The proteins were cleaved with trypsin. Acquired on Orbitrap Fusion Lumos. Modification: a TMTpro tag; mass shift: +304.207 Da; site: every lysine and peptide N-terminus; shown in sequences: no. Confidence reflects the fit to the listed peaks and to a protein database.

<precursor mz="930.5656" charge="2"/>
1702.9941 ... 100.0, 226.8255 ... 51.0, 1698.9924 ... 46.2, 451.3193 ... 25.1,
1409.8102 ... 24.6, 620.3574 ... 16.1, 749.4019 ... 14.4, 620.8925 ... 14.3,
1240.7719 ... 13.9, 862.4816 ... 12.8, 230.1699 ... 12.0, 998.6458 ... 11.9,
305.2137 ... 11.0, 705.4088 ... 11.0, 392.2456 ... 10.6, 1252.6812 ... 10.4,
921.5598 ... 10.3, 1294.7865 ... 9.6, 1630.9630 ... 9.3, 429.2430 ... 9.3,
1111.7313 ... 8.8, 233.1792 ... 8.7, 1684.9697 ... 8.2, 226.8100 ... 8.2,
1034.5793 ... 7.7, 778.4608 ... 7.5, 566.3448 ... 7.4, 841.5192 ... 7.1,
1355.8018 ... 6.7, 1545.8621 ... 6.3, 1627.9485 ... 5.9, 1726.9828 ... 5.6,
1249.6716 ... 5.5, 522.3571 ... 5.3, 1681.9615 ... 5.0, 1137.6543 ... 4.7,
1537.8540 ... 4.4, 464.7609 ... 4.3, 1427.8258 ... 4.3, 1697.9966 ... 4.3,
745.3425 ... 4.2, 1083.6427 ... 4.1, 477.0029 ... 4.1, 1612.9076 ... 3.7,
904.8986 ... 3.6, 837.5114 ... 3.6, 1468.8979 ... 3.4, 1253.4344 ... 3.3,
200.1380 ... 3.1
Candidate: SLDEIKDK [99%]
PTMs: only the fixed ones
Chemical formula: C64[13C]21H145N13[15N]6O25
Error: -1.0 ppm
Backbone bonds with an ion: 7 of 7
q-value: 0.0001
Precursor neutral mass: 1859.117 Da
Identified fragments:
451.3193 → y1
1409.8102 → b7
620.3574 → b3
749.4019 → b4
620.8925 → y5++
1240.7719 → y5
862.4816 → b5
998.6458 → y3
305.2137 → cleaved tag
705.4088 → b7++
392.2456 → b1
921.5598 → prec-H2O++
1294.7865 → b6
1111.7313 → y4
566.3448 → y2
1355.8018 → y6
1468.8979 → y7